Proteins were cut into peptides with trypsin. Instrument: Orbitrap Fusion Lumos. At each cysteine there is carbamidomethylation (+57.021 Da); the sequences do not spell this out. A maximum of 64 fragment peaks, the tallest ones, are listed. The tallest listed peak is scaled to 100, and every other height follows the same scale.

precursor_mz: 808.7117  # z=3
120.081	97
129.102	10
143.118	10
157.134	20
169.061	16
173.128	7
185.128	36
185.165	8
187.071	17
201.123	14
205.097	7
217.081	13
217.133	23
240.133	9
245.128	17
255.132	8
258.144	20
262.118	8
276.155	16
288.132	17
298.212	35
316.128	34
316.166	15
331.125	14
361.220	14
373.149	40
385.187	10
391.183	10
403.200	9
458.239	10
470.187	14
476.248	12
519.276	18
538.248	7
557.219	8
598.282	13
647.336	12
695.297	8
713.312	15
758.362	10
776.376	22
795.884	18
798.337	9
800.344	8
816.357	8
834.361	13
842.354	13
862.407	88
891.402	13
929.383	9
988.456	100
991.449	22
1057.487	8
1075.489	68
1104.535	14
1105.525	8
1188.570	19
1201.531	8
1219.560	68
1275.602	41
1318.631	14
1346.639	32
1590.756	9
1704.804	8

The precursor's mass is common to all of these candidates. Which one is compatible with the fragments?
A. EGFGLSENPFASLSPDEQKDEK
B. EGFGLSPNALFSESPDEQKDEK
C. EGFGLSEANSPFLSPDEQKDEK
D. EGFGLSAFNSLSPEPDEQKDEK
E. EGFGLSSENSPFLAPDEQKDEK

Final answer: A, EGFGLSENPFASLSPDEQKDEK. The matched b and y ions number 17 for A, 10 for B, 12 for C, 8 for D and 8 for E.

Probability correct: 0.99
Marked peaks: 988.46: y8, 120.08: imm F, 1075.49: y9, 1275.60: y11, 373.15: b4-H2O, 316.13: b3-H2O, 1346.64: y12, 217.13: int(PF-CO), 776.38: y6, 258.14: y2-H2O, 1188.57: y10, 795.88: y14++, 519.28: y4, 187.07: b2, 245.13: int(PF), 276.16: y2, 169.06: b2-H2O, 316.17: int(PFA), 713.31: int(PDEQKD), 331.13: int(SEN), 201.12: int(LS), 470.19: int(PDEQ), 891.40: y7, 217.08: int(SE), 598.28: int(PDEQK), 834.36: b8, 647.34: y5, 391.18: y3, 758.36: y6-H2O, 129.10: y1-H2O, 1590.76: y14, 403.20: int(PFAS), 816.36: b8-H2O, 1704.80: y15, 1057.49: y9-H2O, 262.12: int(GFG), 173.13: int(LS-CO), 205.10: int(GF), 538.25: y9++